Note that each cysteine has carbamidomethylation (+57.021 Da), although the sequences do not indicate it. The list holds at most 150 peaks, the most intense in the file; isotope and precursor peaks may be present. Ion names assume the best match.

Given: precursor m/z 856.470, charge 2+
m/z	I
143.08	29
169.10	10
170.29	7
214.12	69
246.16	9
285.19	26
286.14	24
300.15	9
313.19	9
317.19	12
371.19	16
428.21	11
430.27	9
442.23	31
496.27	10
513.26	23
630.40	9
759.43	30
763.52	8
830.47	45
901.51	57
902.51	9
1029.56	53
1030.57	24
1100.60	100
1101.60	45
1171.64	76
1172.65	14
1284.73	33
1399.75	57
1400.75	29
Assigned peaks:
mz,ion
1100.60,y11
1171.64,y12
214.12,b3
1399.75,y14
901.51,y9
1029.56,y10
1101.60,y11 M+1
830.47,y8
1284.73,y13
759.43,y7
143.08,b2
1400.75,y14 M+1
285.19,a4
286.14,int AVD
1030.57,y10 M+1
371.19,int DLAA
1172.65,y12 M+1
317.19,y3
428.21,b5
300.15,int DLA
313.19,b4
902.51,y9 M+1
430.27,y4
246.16,y2
630.40,y6
Candidates, best first: {"AAAVDLAAQAAETVLAAR": "99%"}
Calculated monoisotopic mass: 1710.9264 Da; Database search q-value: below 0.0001; Measured neutral mass: 1710.925 Da; Residues the ladder does not order: T13-V14, A17-R18

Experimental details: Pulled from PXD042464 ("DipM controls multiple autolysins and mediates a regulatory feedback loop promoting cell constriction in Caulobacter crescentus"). Species: Caulobacter vibrioides. The digestion used trypsin. The mass spectrometer used was Q Exactive Plus, with HCD as the fragmentation method.